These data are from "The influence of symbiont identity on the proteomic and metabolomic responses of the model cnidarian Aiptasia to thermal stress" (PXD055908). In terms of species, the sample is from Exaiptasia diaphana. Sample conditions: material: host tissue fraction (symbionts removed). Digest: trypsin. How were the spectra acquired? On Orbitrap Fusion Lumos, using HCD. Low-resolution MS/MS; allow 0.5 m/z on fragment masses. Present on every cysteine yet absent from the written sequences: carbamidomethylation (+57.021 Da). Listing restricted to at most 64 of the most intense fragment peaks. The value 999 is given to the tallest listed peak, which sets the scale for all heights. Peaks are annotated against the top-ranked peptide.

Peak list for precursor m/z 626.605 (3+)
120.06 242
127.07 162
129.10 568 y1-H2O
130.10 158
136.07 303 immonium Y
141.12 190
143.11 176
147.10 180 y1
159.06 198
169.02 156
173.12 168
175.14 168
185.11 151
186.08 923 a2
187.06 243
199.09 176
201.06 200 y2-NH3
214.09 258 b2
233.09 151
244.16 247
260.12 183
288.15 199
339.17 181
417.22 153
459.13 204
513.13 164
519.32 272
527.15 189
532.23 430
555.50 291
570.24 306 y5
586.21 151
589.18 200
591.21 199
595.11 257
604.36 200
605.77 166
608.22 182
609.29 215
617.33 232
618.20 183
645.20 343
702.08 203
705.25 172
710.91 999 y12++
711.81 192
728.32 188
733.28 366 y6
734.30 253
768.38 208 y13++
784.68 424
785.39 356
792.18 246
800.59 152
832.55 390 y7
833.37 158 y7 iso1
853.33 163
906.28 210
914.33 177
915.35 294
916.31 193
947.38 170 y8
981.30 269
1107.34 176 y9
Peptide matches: {"NVEDPTDCDVYSQHAK": "99%"}
Modified residues: only the fixed ones; Elemental formula: C77H116N22O31S; Explained intensity: 33%; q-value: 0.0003